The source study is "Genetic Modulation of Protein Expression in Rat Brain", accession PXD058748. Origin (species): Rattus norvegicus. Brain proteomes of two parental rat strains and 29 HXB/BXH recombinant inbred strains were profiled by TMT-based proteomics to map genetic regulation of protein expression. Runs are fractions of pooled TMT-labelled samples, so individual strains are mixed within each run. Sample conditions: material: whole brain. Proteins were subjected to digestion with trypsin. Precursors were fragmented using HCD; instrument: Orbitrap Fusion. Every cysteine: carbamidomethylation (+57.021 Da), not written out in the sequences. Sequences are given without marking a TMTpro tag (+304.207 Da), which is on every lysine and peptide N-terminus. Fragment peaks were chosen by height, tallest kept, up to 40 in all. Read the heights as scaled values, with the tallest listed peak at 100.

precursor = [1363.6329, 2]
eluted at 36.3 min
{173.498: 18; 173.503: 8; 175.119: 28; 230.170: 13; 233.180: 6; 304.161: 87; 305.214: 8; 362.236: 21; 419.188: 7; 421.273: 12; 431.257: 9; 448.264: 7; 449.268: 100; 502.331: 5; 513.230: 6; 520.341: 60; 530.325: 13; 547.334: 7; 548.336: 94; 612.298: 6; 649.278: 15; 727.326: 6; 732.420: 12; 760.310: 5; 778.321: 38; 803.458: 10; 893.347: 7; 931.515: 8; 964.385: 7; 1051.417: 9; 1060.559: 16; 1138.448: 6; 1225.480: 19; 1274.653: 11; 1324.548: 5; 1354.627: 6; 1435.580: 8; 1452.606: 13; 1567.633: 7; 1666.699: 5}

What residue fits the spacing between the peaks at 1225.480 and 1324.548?
Observed 99.068, residue mass 99.068, matched to valine (V).

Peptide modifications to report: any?
No, nothing to report.

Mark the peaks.
449.268 [b2]; 548.336 [b3]; 304.161 [y2]; 520.341 [a3]; 778.321 [y6]; 175.119 [y1]; 362.236 [b1]; 1225.480 [y11]; 1060.559 [b8]; 649.278 [y5]; 1452.606 [y13]; 530.325 [b3-H2O]; 732.420 [b5]; 421.273 [a2]; 1274.653 [b10]; 803.458 [b6]; 431.257 [b2-H2O]; 1051.417 [y9]; 931.515 [b7]; 305.214 [tag ion]; 1435.580 [y13-NH3]; 893.347 [y7]; 964.385 [y8]; 419.188 [y3]; 1567.633 [y14]; 612.298 [internal PSAQEV]; 1354.627 [precursor-H2O++]; 1138.448 [y10]; 513.230 [internal PSAQE]; 760.310 [y6-H2O]; 1666.699 [y15]; 1324.548 [y12]

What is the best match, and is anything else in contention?
GSVPSAQEVDQVSSSADETEDER (confidence 99%)